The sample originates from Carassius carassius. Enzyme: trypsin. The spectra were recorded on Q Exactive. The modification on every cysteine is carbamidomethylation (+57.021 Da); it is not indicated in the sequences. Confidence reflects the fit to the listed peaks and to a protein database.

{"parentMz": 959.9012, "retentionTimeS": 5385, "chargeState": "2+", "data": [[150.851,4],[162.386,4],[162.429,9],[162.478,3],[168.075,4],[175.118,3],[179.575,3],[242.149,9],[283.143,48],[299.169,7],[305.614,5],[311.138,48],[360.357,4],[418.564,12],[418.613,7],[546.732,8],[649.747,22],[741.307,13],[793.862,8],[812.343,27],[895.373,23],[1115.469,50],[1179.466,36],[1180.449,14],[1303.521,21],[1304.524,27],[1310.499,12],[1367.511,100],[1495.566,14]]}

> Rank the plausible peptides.
YFIQGMGYM[+15.9949]ASSCMTR (prob. 99%)

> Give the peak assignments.
175.118 = y1 | 242.149 = int IQ | 283.143 = a2 | 299.169 = int IQG | 311.138 = b2 | 741.307 = y6 | 812.343 = y7 | 895.373 = y8-64 | 1179.466 = y10 | 1303.521 = y12-64 | 1304.524 = y12-64 M+1 | 1310.499 = y11 | 1367.511 = y12 | 1495.566 = y13

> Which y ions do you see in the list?
y1, y6, y7, y10, y11, y12 and y13.

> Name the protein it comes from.
Protein NDRG2 (LOC113105438, A0A6P6PPN9, Carassius auratus), residues 307 to 322 (other genes whose proteins hold it: 2).

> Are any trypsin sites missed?
No missed sites.